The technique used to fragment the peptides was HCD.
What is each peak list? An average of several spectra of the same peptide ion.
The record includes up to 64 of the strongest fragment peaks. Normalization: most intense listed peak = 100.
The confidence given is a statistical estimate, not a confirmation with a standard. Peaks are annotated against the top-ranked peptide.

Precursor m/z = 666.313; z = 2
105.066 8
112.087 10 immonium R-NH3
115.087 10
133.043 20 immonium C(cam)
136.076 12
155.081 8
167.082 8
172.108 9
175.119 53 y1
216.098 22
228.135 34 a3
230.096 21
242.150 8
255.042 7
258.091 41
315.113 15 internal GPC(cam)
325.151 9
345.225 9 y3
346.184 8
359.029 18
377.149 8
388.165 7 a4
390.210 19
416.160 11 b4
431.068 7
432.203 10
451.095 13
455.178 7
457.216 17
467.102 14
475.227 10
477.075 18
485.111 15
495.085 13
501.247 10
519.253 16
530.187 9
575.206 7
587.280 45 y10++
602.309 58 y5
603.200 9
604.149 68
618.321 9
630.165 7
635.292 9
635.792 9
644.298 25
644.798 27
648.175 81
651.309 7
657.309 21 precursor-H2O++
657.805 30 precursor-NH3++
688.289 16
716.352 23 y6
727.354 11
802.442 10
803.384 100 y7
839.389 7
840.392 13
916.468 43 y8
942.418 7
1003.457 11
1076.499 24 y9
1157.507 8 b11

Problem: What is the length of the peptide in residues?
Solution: 12 residues long.

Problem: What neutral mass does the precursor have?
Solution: Applying (m/z − 1.00728) × 2 yields 1330.611 Da.

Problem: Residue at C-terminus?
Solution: R, that is, arginine.

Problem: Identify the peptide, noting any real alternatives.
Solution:
* TGPC(cam)ISNPC(cam)GLR, confident, 99%